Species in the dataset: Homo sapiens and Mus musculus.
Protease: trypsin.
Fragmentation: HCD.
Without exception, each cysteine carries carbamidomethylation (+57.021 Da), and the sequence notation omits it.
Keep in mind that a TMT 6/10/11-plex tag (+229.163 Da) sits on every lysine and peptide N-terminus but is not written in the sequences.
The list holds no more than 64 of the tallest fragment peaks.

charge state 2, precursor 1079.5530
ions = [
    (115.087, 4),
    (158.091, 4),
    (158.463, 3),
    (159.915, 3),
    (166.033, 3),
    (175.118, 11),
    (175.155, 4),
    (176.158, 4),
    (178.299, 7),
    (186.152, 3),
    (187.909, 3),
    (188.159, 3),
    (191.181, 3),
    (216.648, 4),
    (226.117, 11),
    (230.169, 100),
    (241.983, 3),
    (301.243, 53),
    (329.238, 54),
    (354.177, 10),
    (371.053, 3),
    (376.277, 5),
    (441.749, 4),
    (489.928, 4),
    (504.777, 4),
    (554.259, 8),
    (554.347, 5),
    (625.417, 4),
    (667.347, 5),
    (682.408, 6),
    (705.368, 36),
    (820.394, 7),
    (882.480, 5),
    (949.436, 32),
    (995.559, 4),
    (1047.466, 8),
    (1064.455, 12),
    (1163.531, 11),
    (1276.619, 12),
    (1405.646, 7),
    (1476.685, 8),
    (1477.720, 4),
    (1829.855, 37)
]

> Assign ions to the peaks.
m/z 175.12: y1 +R
m/z 705.37: y6
m/z 820.39: y7 +D
m/z 949.44: y8 +E
m/z 1064.46: y9 +D
m/z 1163.53: y10 +V
m/z 1276.62: y11 +L
m/z 1405.65: y12 +E
m/z 1476.69: y13 +A
m/z 1829.86: y16 +PQQ
m/z 329.24: b1 +V
m/z 554.35: b3 +PQ
m/z 682.41: b4 +Q
m/z 882.48: b6 +AE
m/z 995.56: b7 +L
m/z 158.09: y1-NH3
m/z 301.24: a1
m/z 226.12: internal-PQ
m/z 354.18: internal-PQQ
m/z 230.17: tag ion

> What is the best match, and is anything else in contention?
VPQQAELVDEDAMSQIR (confidence 99%)

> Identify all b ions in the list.
b1, b3, b4, b6 and b7.